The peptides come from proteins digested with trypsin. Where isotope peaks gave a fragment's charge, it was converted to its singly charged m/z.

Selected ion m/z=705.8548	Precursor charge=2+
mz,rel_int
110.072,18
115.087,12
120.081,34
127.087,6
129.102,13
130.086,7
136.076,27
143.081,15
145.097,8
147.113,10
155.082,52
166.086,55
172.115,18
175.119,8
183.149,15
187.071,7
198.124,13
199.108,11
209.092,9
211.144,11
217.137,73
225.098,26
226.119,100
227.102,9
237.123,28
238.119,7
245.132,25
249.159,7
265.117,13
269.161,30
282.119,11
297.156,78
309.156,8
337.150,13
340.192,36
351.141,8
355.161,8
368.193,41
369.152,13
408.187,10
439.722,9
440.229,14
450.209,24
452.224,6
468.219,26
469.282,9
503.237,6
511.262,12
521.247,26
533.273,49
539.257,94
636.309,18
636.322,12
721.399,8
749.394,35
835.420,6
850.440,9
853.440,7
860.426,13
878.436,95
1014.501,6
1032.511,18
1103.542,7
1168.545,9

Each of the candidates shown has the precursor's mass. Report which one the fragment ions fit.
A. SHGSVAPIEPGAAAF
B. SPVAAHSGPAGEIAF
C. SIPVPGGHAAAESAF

A: SHGSVAPIEPGAAAF. b and y ions that find a matching peak: 14 for A, 2 for B and 2 for C.

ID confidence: 99%
Annotation: imm. H = 110.07 | internal AA-CO = 115.09 | imm. F = 120.08 | internal PG-CO = 127.09 | internal AA = 143.08 | internal PG = 155.08 | y1 = 166.09 | internal PI-CO = 183.15 | internal EP-CO = 199.11 | internal EP-H2O = 209.09 | internal PI = 211.14 | b2 = 225.10 | internal PGA = 226.12 | internal EP = 227.10 | y2 = 237.12 | b3 = 282.12 | internal PGAA = 297.16 | b4-H2O = 351.14 | internal EPGA = 355.16 | internal PGAAA = 368.19 | b4 = 369.15 | b9++ = 439.72 | b5-H2O = 450.21 | b5 = 468.22 | a6 = 511.26 | b6-H2O = 521.25 | y6 = 533.27 | b6 = 539.26 | b7 = 636.31 | a8 = 721.40 | b8 = 749.39 | a9 = 850.44 | b9-H2O = 860.43 | b9 = 878.44 | b11-H2O = 1014.50 | b11 = 1032.51 | b12 = 1103.54